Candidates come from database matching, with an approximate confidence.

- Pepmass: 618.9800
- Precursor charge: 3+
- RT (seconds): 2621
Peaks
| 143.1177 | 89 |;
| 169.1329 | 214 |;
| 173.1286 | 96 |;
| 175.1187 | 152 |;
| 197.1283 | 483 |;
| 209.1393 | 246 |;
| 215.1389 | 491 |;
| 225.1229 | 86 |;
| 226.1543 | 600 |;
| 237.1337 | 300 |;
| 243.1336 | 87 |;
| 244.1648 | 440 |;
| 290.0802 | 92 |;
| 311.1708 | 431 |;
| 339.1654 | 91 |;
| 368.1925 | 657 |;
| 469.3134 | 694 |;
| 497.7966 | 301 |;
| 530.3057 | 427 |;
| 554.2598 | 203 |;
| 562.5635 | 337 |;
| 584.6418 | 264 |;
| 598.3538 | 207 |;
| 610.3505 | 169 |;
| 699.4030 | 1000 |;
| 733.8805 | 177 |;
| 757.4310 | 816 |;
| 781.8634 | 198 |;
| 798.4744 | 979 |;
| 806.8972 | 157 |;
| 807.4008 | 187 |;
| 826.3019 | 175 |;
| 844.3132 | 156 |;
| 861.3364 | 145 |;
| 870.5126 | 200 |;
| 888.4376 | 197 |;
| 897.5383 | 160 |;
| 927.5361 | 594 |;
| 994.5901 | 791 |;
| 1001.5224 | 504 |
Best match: ELNNTC(cam)EPVVTQ(deam)PKPK 0.99
PTMs: carbamidomethylation on C6 and deamidation on Q12; Formula: C79H131N21O28S; Calculated monoisotopic mass: 1853.9193 Da; Precursor error: -0.6 ppm; Matched intensity: 56%; Backbone bonds with an ion: 8 of 15; Source protein: Heat shock protein 105 kDa (HSPH1, Q92598); Organism: Homo sapiens; Observed mass: 1853.918 Da; Residues the ladder does not order: E1-L2, N3-E7, P13-K14, P15-K16
Peak assignments: 169.1329 internal PV-28, 197.1283 internal PV, 215.1389 a2, 225.1229 b2-18, 226.1543 y2-18, 243.1336 b2, 244.1648 y2, 290.0802 internal C(cam)E, 339.1654 b3-18, 469.3134 y4, 497.7966 y9^2+, 554.2598 b5-18, 598.3538 y5, 699.4030 y6, 798.4744 y7, 806.8972 y14^2+, 807.4008 y14^2+ M+1, 844.3132 b7-17, 861.3364 b7, 897.5383 y8, 994.5901 y9

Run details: The sample was taken from Homo sapiens. Experimental condition: strain: NB4; material: cells; medium: RPMI-1640; method: label-free nanoLC-MS/MS, Q Exactive, Top10 HCD. Cleaved with trypsin. Fragmentation technique: HCD.